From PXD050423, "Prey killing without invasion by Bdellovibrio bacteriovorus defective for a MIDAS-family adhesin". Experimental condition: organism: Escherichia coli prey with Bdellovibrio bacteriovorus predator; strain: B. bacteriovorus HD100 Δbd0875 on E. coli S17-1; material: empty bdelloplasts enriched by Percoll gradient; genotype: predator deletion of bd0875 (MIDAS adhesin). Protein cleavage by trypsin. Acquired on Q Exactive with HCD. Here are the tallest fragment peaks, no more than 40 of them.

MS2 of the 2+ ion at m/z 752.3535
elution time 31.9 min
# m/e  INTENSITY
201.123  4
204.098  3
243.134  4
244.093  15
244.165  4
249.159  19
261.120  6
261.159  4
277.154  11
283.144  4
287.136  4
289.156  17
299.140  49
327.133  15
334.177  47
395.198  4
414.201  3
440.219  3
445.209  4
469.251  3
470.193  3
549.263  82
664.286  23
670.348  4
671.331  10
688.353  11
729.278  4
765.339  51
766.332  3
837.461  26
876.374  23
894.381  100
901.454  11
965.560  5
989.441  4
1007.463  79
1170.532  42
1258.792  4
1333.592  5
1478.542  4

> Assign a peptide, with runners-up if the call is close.
GLYYIETDSTGER
Assignment confidence: 99%

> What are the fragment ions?
243.134 = int(IE); 249.159 = int(LY-CO); 277.154 = int(LY); 287.136 = y2-NH3; 299.140 = int(YY-CO); 327.133 = int(YY); 334.177 = b3; 440.219 = int(LYY); 445.209 = y4-NH3; 549.263 = y5; 664.286 = y6; 765.339 = y7; 876.374 = y8-H2O; 894.381 = y8; 1007.463 = y9; 1170.532 = y10; 1333.592 = y11

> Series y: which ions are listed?
y5, y6, y7, y8, y9, y10 and y11.

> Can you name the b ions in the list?
b3.

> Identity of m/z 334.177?
m/z: 334.177 | Ion: b3 | Description: the first 3 residues (GLY), charge 1+

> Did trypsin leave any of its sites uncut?
No.